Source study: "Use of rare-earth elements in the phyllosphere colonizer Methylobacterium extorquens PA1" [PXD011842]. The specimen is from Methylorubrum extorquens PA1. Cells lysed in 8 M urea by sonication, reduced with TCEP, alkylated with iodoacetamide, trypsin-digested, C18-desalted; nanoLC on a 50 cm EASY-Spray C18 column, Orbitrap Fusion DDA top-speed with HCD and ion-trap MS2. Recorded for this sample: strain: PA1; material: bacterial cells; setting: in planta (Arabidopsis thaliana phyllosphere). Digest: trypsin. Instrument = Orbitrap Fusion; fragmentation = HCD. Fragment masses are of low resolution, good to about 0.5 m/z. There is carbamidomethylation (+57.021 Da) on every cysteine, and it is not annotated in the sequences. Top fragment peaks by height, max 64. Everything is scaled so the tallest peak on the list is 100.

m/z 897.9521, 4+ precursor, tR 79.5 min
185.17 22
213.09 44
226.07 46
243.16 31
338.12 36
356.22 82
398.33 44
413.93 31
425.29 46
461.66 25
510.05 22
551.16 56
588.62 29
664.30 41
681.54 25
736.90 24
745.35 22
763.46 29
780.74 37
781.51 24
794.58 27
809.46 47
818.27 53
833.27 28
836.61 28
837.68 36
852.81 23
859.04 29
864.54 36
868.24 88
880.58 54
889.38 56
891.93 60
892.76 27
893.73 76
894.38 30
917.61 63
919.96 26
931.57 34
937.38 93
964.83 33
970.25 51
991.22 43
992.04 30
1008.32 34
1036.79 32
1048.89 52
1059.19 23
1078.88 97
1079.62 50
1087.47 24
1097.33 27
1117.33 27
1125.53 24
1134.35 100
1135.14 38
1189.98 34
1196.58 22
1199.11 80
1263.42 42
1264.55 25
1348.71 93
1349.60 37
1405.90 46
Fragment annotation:
338.12 y2 +YR
794.58 y7
1036.79 y9 +EL
917.61 y16^2
991.22 y17^2 +F
1048.89 y18^2 +D
1134.35 y20^2 +GN
1263.42 y22^2 +EE
880.58 y23^3 +N
1348.71 y24^2 +G
937.38 y25^3 +L
970.25 y26^3 +V
243.16 b2 +QN
356.22 b3 +L
681.54 b6 +PDL
836.61 y22-H2O^3
763.46 b7-NH3
1125.53 y20-NH3^2 or y20-H2O^2
Candidate sequences: {"QNLPDLVLGNEEGNDFVVENKDIELEAGKAYR": 0.99}
PTMs: none; Formula: C156H246N42O55; Calculated monoisotopic mass: 3587.7744 Da; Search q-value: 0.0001